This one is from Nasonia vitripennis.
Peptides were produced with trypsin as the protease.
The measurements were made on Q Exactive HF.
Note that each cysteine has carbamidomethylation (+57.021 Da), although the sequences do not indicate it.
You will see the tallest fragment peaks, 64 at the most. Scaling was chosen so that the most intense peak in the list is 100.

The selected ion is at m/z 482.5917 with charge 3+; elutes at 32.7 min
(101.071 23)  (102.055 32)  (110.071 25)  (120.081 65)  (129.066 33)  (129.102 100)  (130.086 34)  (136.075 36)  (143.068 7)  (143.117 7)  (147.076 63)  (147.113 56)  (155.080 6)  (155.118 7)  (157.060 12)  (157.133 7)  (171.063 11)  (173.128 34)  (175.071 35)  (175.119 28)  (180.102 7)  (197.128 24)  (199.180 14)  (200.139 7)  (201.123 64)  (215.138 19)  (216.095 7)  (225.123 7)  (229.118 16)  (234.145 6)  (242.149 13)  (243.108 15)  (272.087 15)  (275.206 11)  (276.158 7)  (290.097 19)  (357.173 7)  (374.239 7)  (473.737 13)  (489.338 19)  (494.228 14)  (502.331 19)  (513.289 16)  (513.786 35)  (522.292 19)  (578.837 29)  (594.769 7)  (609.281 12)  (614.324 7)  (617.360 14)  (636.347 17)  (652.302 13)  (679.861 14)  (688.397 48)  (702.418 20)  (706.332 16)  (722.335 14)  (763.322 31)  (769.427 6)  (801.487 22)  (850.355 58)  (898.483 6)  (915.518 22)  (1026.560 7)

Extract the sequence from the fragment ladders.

Precursor neutral mass is 1444.753 Da (m/z 482.5917, charge state 3+).

y-ion ladder, read starting at the C-terminus, from H2O plus a proton (19.018):
y1 147.113: +128.095 = K
y3 374.239: +227.126 = a mass that would fit A + R, or L/I + N, or Q + V
y4 502.331: +128.092 = K
y5 617.360: +115.029 = D
y6 688.397: +71.037 = A
y7 801.487: +113.090 = L/I
y8 915.518: +114.031 = N
Going from the last y ion to the whole peptide (MH+): 530.24 = a gap, not read here

In the b series, reading runs from the N-terminus and begins at a proton (1.007):
b2 175.071: +174.064 = perhaps S + S
b3 290.097: +115.026 = D

Across the two ladders, b 290.097 to the complement of y 915.518: 241.15 = a mass that would fit L/I + Q

Putting the steps together: [174.064]D[241.15]NLADK[227.126]K. This is not a full sequence. L = Leu or Ile.

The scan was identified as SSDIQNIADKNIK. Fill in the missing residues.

174.064: SS, 174.064 by calculation
241.15: IQ, 241.143 by calculation
227.126: NI, 227.127 by calculation
The whole peptide comes to 1444.752 Da, against 1444.753 measured.

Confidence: secure
Ion assignments:
* 129.102 = y1-H2O
* 147.076 = a2
* 147.113 = y1
* 688.397 = y6
* 175.071 = b2
* 513.786 = y9-NH3²⁺
* 130.086 = y1-NH3
* 578.837 = y10²⁺
* 101.071 = immonium Q
* 915.518 = y8
* 801.487 = y7
* 502.331 = y4
* 522.292 = y9²⁺
* 290.097 = b3
* 636.347 = y11²⁺
* 513.289 = y9-H2O²⁺
* 272.087 = b3-H2O
* 679.861 = y12²⁺
* 617.360 = y5
* 157.060 = b2-H2O
* 1026.560 = y9-NH3
* 357.173 = internal DIQ
* 374.239 = y3
* 898.483 = y8-NH3